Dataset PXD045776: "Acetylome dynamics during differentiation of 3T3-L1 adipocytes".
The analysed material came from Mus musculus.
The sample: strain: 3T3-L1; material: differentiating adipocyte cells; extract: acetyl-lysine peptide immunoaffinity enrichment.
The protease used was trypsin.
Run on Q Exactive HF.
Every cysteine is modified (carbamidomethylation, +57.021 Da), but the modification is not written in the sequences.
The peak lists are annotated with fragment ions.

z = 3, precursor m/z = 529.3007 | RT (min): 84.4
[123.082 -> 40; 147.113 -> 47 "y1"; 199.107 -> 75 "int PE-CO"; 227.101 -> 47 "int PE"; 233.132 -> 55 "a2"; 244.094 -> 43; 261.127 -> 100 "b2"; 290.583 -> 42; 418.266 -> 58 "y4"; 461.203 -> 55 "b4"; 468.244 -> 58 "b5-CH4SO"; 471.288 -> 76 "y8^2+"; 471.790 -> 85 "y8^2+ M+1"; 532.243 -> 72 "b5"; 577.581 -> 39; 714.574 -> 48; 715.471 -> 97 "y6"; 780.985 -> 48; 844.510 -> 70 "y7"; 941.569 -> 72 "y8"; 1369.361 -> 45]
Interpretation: M(ox)IAEAIPELK(prop)ASIK
Confidence: probable, 90%
Modified residues: oxidation on M1 and propionylation on K10 | Elemental formula: C71H124N16O22S | Theoretical neutral mass: 1584.8797 Da | Error: +0.4 ppm | Cleavages seen: 8 of 13 | Precursor neutral mass: 1584.880 Da | Residues whose order the peaks leave open: M1-I2, A3-E4, L9-K10, A11-I13